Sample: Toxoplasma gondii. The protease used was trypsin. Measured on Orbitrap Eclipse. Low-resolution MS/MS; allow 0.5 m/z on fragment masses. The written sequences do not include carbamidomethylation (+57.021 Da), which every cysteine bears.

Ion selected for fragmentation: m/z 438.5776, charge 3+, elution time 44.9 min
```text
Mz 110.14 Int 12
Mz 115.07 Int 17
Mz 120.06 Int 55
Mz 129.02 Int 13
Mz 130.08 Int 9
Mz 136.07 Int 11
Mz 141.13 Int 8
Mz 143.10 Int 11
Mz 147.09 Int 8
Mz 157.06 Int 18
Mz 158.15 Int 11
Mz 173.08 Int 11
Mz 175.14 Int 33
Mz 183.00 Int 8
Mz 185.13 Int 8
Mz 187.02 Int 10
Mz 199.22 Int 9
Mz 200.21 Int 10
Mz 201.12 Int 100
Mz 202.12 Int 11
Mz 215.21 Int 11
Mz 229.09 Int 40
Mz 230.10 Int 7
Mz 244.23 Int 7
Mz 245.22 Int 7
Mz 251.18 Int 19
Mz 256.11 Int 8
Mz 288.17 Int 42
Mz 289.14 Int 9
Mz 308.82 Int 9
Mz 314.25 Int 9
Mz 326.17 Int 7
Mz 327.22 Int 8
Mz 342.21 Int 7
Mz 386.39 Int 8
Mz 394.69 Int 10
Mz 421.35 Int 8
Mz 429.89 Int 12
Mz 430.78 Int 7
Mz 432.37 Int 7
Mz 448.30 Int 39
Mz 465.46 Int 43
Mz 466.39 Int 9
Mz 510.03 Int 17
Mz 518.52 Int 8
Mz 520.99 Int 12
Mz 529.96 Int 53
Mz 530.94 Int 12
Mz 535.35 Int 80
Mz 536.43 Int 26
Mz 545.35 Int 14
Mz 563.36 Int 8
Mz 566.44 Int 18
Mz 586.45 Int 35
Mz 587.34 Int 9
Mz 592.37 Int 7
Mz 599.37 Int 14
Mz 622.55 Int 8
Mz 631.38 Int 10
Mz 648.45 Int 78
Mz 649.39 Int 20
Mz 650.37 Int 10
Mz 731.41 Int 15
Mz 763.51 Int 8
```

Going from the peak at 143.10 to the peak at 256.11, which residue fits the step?
A difference of 113.01 is observed; it matches leucine or isoleucine (L/I), residue mass 113.08.

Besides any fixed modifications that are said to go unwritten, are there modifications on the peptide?
No modifications to list.

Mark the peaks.
175.14,y1
251.18,y4++
308.82,y5++
429.89,y7++
465.46,y8++
529.96,y9++
586.45,y10++
143.10,b2
256.11,b3
599.37,y5-NH3
115.07,a2

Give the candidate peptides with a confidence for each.
1. AALEAELDAVRR: secure, 99%

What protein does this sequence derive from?
Uncharacterized protein (TGME49_239050, A0A125YQ98), residues 723 to 734.